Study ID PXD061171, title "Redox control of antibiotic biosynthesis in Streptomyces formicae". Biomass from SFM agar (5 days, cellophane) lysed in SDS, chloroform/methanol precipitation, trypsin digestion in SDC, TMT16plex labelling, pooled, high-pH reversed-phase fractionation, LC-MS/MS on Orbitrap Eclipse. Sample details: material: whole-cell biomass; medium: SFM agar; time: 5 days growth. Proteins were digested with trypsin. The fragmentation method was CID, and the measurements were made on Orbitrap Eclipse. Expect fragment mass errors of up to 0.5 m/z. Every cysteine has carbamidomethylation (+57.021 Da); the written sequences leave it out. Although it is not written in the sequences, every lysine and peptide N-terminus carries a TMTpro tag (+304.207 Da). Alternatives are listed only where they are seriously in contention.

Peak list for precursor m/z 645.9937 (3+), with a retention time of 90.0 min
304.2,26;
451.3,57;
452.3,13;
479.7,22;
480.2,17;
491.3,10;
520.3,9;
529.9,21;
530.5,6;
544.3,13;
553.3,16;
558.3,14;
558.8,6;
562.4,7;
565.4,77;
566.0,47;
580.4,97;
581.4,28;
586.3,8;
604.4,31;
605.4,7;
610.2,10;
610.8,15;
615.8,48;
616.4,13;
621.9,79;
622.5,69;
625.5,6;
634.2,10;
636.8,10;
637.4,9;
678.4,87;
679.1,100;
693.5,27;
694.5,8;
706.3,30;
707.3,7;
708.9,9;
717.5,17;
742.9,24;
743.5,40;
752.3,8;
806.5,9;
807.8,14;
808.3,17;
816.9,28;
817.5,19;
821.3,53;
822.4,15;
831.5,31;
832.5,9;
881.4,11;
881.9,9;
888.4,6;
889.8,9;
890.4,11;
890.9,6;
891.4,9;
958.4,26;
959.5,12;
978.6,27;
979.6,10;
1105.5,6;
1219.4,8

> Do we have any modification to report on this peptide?
Modifications to report: none.

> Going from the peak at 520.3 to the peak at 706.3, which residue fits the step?
The gap amounts to 186.0; the matching residue is tryptophan (W) at residue mass 186.1.

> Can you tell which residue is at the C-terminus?
Arginine [R].

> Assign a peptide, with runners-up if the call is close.
WIINFHDWSEER (0.99)

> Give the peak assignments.
y2: 304.2
y4: 520.3
y5: 706.3
y6: 821.3
y7: 958.4
y7++: 479.7
y8: 1105.5
y8++: 553.3
y9: 1219.4
y9++: 610.2
b1: 491.3
b2: 604.4
b3: 717.5
b4: 831.5
b5: 978.6
b6++: 558.3
b7++: 615.8
b8++: 708.9
b9++: 752.3
b10++: 816.9
b11++: 881.4
y8-H2O++: 544.3
b2-H2O: 586.3
b9-H2O++: 743.5
b2 isotope: 605.4
y5 isotope: 707.3
y6 isotope: 822.4
b4 isotope: 832.5
y7 isotope: 959.5
b5 isotope: 979.6

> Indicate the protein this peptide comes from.
site-specific DNA-methyltransferase (adenine-specific) (KY5_6035, A0A291QHY2), residues 1130 to 1141.

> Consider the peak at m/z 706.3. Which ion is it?
The peak at m/z 706.3 comes from y5, that is, the last 5 residues (WSEER), charge 1+.